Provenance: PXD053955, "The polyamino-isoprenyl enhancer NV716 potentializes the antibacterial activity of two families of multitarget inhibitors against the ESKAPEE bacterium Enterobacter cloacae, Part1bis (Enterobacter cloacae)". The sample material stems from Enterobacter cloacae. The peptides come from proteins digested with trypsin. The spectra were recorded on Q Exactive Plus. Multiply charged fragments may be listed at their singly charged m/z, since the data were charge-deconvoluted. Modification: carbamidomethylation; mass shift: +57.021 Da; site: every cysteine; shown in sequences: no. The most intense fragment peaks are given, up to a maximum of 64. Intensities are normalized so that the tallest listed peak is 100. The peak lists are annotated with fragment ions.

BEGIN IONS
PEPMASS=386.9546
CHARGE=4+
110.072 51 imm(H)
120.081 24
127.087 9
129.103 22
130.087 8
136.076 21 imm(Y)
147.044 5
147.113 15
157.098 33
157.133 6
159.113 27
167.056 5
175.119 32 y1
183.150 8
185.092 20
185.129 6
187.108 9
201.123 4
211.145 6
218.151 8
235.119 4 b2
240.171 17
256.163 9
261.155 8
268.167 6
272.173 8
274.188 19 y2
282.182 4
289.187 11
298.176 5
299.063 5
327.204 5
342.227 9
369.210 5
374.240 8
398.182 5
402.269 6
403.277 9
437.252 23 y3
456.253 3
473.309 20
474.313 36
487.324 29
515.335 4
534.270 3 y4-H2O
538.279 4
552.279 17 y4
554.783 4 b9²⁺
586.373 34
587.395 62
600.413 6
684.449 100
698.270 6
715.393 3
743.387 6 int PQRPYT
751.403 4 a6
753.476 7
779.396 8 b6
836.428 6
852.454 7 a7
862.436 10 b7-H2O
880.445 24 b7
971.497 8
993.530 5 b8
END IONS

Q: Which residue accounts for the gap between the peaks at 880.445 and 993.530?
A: They sit 113.085 apart, and that matches leucine or isoleucine (L/I) (residue mass 113.084).

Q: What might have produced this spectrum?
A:
- HPQRPYTLDYVR, 99%

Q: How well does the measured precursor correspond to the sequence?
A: m/z (calc) = 386.9547; error = -0.2 ppm.

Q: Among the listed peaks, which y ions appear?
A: y1, y2, y3 and y4.

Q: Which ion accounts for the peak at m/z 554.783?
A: m/z: 554.783 | Ion: b9²⁺ | Description: the first 9 residues (HPQRPYTLD), charge 2+